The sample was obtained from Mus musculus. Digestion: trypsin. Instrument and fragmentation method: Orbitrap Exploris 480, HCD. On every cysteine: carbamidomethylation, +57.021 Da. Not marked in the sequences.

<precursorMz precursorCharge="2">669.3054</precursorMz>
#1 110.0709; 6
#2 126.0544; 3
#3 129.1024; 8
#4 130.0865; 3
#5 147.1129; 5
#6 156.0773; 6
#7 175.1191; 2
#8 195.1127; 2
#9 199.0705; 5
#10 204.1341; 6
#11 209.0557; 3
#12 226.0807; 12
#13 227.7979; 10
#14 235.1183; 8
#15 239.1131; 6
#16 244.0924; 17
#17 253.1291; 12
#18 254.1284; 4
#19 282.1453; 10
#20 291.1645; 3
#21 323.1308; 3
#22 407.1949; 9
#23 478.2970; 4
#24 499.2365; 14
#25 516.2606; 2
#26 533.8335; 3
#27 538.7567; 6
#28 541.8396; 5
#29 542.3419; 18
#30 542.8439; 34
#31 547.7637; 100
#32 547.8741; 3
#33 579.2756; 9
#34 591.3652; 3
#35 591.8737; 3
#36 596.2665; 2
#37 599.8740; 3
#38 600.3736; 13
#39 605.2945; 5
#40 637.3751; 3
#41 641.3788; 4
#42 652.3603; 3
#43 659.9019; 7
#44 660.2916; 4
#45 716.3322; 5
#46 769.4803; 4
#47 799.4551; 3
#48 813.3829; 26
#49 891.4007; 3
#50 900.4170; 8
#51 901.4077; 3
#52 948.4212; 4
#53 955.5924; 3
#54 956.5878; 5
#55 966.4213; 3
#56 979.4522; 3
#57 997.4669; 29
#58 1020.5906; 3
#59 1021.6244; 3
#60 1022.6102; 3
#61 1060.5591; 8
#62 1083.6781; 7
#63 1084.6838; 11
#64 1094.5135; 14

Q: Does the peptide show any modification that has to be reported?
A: No, none to report.

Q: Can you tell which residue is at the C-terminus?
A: Lysine (K)

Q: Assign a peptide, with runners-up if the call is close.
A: ENPPSPHSNSSGK (high)

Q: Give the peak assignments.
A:
* 547.7637 = y11^2
* 997.4669 = y10
* 813.3829 = y8
* 244.0924 = b2
* 1094.5135 = y11
* 499.2365 = y10^2
* 226.0807 = b2-18
* 282.1453 = int. PPS
* 407.1949 = y8^2
* 579.2756 = y6
* 235.1183 = int. PH
* 129.1024 = y1-18
* 900.4170 = y9
* 538.7567 = y11-18^2
* 110.0709 = imm(H)
* 204.1341 = y2
* 716.3322 = y7
* 147.1129 = y1
* 979.4522 = y10-18
* 130.0865 = y1-17
* 323.1308 = b3-18
* 291.1645 = y3
* 195.1127 = int. PP

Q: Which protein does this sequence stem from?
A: Swi5-dependent recombination DNA repair protein 1 homolog (Sfr1, Q8BP27), residues 111 to 123.

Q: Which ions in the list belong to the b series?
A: b2.

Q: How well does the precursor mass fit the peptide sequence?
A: The theoretical m/z is 669.3077, which gives an error of -3.4 ppm.